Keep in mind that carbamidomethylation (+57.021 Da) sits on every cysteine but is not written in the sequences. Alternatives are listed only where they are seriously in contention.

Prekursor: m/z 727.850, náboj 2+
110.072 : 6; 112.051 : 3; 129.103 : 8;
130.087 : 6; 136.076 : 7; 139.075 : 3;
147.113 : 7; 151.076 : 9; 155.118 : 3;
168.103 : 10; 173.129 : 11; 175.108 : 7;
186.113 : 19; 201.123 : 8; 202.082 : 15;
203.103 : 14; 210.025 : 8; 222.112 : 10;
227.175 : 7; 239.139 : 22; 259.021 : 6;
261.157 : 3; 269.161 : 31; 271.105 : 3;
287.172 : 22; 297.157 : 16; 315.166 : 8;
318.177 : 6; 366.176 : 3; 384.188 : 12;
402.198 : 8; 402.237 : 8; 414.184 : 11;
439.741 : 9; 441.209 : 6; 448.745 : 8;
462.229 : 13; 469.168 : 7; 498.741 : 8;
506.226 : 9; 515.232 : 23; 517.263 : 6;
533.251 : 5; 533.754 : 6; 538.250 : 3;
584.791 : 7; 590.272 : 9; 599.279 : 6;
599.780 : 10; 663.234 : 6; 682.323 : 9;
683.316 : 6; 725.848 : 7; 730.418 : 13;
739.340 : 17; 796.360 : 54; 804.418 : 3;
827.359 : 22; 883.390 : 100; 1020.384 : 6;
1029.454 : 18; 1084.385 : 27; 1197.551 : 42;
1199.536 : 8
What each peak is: y1 147.113, y3 261.157, y4 318.177, y6 462.229, y8 682.323, y9 739.340, y10 796.360, y11 883.390, y12(2+) 498.741, y15 1197.551, y15(2+) 599.279, b3 315.166, y1-H2O 129.103, y1-NH3 130.087, y13-H2O(2+) 533.251, y15-H2O(2+) 590.272, b3-H2O 297.157, b5-H2O 441.209, a3 287.172, internal SI-CO 173.129, internal SI 201.123, internal GGS 202.082, imm(Y) 136.076, y13-H2O(2+) 13C 533.754
Candidate: [+42.0106]-SKGGSISGGGYGSGGGK, probability 95%
Modifications: acetylation on the N-terminus
Chemical formula: C59H95N19O24
Theoretical neutral mass: 1453.6797 Da
Backbone bonds with an ion: 11 of 16
Protein match: Keratin, type II cytoskeletal 2 epidermal (KRT2, P35908)
Protein positions: 579-595

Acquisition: Species: Homo sapiens. Fragmentation by HCD.